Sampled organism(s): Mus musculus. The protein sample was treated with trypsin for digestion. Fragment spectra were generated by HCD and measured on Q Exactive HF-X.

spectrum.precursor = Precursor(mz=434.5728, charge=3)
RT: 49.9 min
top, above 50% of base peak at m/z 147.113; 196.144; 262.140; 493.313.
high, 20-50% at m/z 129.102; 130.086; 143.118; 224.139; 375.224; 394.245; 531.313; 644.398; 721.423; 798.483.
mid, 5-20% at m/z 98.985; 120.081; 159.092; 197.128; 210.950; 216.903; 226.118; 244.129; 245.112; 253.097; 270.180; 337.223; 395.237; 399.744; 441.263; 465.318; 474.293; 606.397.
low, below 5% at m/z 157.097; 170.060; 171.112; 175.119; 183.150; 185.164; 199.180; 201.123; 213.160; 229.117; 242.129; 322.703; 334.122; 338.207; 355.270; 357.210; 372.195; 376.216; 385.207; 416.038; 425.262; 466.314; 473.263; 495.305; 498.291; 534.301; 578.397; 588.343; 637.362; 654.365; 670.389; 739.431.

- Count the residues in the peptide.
  11 residues.

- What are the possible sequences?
  GLWM(ox)PLGREVK (0.99)

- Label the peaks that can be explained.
  y1-H2O 129.102
y1-NH3 130.086
a2 143.118
y1 147.113
Imm-W 159.092
b2 171.112
y3-H2O 357.210
y3 375.224
y7 2+ 399.744
y8-CH4SO 2+ 441.263
y8 2+ 473.263
y5 588.343
y7 798.483